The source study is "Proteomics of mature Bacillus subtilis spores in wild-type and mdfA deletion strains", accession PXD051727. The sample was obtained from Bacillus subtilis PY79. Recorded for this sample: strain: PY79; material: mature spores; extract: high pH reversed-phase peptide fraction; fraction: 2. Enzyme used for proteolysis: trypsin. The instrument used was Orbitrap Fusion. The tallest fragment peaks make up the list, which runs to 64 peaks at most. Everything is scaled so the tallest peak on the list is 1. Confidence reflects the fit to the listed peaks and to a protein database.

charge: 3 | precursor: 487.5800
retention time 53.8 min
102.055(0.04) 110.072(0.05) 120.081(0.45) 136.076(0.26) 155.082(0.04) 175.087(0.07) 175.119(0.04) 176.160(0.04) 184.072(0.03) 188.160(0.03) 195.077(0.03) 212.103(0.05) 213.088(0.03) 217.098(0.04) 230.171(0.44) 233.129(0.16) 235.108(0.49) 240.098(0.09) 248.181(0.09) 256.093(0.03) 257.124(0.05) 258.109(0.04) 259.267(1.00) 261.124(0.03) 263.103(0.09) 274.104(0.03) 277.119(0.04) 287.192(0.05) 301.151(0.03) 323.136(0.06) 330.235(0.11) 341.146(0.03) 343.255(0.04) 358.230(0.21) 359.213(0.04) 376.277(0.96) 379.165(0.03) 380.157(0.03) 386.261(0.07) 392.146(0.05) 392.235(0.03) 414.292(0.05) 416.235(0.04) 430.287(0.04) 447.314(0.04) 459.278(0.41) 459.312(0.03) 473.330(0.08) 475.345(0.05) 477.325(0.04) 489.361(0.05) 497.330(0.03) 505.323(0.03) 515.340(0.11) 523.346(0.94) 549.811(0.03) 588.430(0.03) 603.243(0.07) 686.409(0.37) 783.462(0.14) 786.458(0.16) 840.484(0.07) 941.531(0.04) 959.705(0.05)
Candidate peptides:
* DFEQTGPYFK[TMT6plex] (confident, 99%)
Calculated monoisotopic mass: 1459.7186 Da; Precursor mass error: -0.3 ppm; From protein: Laccase (cotA, P07788); Protein's organism: Bacillus subtilis; Residues whose order the peaks leave open: D1-F2
Fragment matches:
- 102.055: Imm-E
- 120.081: Imm-F
- 136.076: Imm-Y
- 155.082: int(GP)
- 230.171: whole tag
- 233.129: int(PY-CO)
- 235.108: a2
- 240.098: int(EQ-H2O)
- 258.109: int(EQ)
- 261.124: int(PY)
- 263.103: b2
- 277.119: int(FE)
- 376.277: y1
- 392.146: b3
- 392.235: y4²⁺
- 523.346: y2
- 603.243: b5-H2O
- 686.409: y3
- 783.462: y4
- 840.484: y5
- 941.531: y6